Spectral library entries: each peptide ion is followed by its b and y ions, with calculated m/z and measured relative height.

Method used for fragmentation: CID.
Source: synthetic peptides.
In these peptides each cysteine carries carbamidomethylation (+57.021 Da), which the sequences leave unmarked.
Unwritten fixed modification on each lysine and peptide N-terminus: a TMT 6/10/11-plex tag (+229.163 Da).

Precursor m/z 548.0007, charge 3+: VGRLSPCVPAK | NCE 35
271.684 60 b3²⁺
272.686 170 y3²⁺
328.226 20 b4²⁺
329.239 40 b1
371.742 90 b5²⁺
376.276 749 y1
386.260 70 b2
402.236 30 y5²⁺
420.269 30 b6²⁺
447.313 220 y2
450.762 20 y6²⁺
494.278 10 y7²⁺
500.284 779 b7²⁺
544.366 50 y3
598.345 70 b9²⁺
628.871 10 y9²⁺
633.863 70 b10²⁺
643.434 170 y4
655.445 10 b4
657.382 120 y10²⁺
742.477 999 b5
803.465 20 y5
900.517 80 y6
987.549 20 y7
999.561 50 b7
1098.629 120 b8
1100.634 20 y8

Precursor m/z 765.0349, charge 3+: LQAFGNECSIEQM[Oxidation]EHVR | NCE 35
274.187 200 y2
343.254 133 b1
408.195 67 y6²⁺
411.246 333 y3
472.716 133 y7²⁺
540.289 466 y4
542.350 599 b3
652.790 266 y10²⁺
687.324 400 y5
689.418 799 b4
717.311 133 y11²⁺
746.440 333 b5
802.843 67 y13²⁺
815.383 533 y6
860.483 466 b6
944.425 999 y7
989.525 599 b7
1010.459 599 b15²⁺
1057.510 200 y8
1059.993 799 b16²⁺
1144.542 333 y9
1149.556 200 b8
1236.588 266 b9
1304.572 133 y10
1349.672 200 b10
1478.715 133 b11

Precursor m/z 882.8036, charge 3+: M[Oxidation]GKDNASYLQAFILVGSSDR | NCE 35
453.760 272 b4²⁺
464.210 91 y4
521.231 363 y5
532.790 91 y10²⁺
589.816 91 b7²⁺
620.300 363 y6
671.347 363 b8²⁺
727.889 454 b9²⁺
733.384 454 y7
734.893 182 y13²⁺
778.409 91 y14²⁺
791.919 818 b10²⁺
827.437 999 b11²⁺
846.468 545 y8
870.949 363 y16²⁺
900.971 454 b12²⁺
957.513 636 b13²⁺
993.536 454 y9
1014.055 545 b14²⁺
1020.555 91 b5
1063.590 454 b15²⁺
1064.573 454 y10
1135.616 182 b17²⁺
1192.632 272 y11
1236.646 363 b19²⁺
1305.716 91 y12
1740.891 182 y16